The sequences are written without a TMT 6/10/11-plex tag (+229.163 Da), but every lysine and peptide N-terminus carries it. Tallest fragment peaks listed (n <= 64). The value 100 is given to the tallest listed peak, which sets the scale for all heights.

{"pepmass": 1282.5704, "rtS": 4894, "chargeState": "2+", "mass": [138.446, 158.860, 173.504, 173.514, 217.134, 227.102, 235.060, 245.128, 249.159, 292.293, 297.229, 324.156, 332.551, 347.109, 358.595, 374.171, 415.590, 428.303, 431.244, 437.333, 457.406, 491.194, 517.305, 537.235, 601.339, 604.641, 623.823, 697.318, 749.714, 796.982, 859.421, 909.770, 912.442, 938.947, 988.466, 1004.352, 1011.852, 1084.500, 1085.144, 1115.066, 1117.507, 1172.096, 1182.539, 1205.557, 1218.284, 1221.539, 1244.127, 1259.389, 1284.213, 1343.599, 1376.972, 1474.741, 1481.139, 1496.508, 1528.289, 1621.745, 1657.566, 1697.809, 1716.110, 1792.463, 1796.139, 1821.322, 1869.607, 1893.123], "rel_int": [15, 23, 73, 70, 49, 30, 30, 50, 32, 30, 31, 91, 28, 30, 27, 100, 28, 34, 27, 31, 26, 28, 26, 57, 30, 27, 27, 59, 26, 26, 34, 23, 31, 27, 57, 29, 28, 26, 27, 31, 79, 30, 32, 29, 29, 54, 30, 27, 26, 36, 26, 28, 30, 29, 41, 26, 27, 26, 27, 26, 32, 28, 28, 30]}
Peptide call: IEEEEQ(+0.98)EPEPPEPFEYIDD
Est. probability: 45%
Peaks accounted for:
601.34,b3
859.42,b5
988.47,b6
1117.51,b7
1221.54,y10
1343.60,b9

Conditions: In terms of species, the sample is from Homo sapiens. The sample: material: pituitary tumour tissue; clinical group: non-functioning pituitary tumour; extract: TiO2 phosphopeptide enrichment; tmt channels: non-invasive/non-recurrent (126), invasive (127, 129), recurrent (130); fraction: bRPLC fraction 10. Proteins were digested with trypsin. Instrument: LTQ Orbitrap, HCD.